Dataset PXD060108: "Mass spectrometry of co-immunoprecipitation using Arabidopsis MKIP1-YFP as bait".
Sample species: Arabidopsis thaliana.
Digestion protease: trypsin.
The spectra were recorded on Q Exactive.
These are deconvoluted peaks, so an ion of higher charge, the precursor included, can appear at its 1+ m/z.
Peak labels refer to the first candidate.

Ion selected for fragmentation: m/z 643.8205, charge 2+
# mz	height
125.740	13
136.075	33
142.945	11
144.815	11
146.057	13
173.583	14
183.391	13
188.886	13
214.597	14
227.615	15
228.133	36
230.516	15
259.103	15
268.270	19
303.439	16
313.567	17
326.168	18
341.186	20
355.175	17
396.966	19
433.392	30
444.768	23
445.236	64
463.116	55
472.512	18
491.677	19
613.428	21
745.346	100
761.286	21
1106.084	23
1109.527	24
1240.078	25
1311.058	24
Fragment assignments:
* 445.236 = y4
* 745.346 = y7 +GQD
* 228.133 = b2 +IN
Leading candidate: INNSIGQDPNSK [90%]
PTMs: none | Chemical formula: C52H87N17O21 | Calculated mass: 1285.6262 Da | Error: +0.2 ppm | Share of listed intensity explained: 25% | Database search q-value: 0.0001 | Order not shown by the fragments: I1-N2, N3-I5, G6-D8, P9-K12